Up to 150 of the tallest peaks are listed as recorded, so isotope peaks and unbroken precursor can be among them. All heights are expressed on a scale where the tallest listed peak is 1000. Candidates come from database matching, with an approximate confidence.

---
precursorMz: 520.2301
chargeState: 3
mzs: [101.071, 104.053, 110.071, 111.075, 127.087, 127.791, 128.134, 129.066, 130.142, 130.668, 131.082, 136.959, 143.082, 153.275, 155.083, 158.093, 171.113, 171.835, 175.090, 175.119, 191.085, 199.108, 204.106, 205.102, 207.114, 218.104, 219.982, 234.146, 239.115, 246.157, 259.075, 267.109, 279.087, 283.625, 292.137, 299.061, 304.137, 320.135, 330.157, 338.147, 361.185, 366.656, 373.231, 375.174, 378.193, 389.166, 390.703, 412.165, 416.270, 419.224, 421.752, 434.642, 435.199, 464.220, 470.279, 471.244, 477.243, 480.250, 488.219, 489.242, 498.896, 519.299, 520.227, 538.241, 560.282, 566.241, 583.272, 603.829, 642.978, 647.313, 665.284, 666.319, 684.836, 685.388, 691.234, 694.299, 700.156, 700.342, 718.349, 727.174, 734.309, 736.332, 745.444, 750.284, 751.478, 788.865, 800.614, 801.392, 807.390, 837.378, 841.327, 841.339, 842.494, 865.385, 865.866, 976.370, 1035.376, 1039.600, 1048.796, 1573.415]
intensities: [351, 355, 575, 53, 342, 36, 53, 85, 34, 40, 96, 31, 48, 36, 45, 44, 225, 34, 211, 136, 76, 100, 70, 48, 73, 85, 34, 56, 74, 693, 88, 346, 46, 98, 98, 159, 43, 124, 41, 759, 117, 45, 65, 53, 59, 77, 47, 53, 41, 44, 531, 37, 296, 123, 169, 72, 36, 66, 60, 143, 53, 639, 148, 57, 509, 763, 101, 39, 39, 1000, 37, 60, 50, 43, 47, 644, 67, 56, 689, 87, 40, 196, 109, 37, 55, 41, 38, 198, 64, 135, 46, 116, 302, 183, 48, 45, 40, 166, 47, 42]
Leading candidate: HEAPMQM(+15.99)ASAQDAR (prob. 99%)
Elemental formula: C61H99N21O23S2
Theoretical neutral mass: 1557.6664 Da
Matched intensity: 57%
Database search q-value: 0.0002
From protein: Ras-related protein Rab-3C (Rab3c, P62823)
Residues: 3-16
Species: Mus musculus
Observed mass: 1557.668 Da
Fragment assignments:
- y1, 175.119
- y2, 246.157
- y3, 361.185
- y4, 489.242
- y5, 560.282
- y6, 647.313
- y7, 718.349
- y8, 865.385
- b2, 267.109
- b3, 338.147
- b4, 435.199
- b4++, 218.104
- b5, 566.241
- b5++, 283.625
- b6, 694.299
- b7, 841.339
- y1-NH3, 158.093
- y7-H2O, 700.342
- y8-CH4SO, 801.392
- y9-H2O++, 488.219
- b3-H2O, 320.135
- b7-H2O++, 412.165
- a2, 239.115
- parent-CH4SO+++, 498.896
- Q immonium, 101.071
- M immonium, 104.053
- H immonium, 110.071
- reporter, 128.134
- reporter, 130.142
- H immonium 13C, 111.075

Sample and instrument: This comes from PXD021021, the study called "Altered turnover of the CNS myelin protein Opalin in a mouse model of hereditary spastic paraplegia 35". Material from Mus musculus was analysed. Conditions of this sample: material: brain myelin; mixed conditions: wild type and FA2H knockout at 6, 13 and 17 months. Cleaved with trypsin. Instrument for these spectra: LTQ Orbitrap Velos. The software merged each recognised isotope cluster into one peak at charge 1.